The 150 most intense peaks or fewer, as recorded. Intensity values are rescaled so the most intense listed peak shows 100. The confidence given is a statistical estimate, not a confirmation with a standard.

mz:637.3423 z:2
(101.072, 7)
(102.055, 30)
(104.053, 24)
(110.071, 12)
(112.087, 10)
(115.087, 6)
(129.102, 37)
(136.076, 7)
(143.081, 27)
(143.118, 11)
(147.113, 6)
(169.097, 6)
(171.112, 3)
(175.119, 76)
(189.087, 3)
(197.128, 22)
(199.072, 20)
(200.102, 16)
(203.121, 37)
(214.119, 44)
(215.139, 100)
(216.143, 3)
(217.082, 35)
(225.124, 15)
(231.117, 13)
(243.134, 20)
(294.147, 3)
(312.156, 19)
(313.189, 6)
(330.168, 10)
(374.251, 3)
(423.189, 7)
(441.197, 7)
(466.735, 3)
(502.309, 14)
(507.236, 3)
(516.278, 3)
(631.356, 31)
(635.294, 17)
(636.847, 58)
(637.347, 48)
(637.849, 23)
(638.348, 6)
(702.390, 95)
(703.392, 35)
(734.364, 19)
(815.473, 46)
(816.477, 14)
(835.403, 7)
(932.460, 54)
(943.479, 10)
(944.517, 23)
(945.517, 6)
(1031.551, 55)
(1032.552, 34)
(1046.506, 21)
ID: ELSEIAEQAKR (prob. 0.99)
Modifications: none | Formula: C53H92N16O20 | Theoretical neutral mass: 1272.6674 Da | Explained intensity: 57% | Neutral mass: 1272.670 Da
Peak assignments:
imm Q 101.07
a1 102.06
imm R-NH3 112.09
y1 175.12
int SE-CO 189.09
int SE-H2O 199.07
int QA 200.10
a2 215.14
a2 isotope 216.14
int SE 217.08
b2-H2O 225.12
b2 243.13
b3-H2O 312.16
b3 330.17
y3 374.25
b4-H2O 441.20
y4 502.31
y9++ 516.28
y5 631.36
y6 702.39
y6 isotope 703.39
y7 815.47
y7 isotope 816.48
y8 944.52
y8 isotope 945.52
y9 1031.55
y9 isotope 1032.55

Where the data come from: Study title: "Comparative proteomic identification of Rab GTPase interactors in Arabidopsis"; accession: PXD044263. The sample analysed here came from Arabidopsis thaliana. Experimental condition: strain: Col-0; material: roots; treatment: naphthyl acetic acid; dose: 5 µM; time: 3 days after treatment (17 days growth); medium: 0.3x Murashige and Skoog, 1% sucrose, liquid; extract: anti-GFP co-immunoprecipitation of crosslinked microsomes. Proteins were digested with trypsin. What were the spectra measured on? Q Exactive.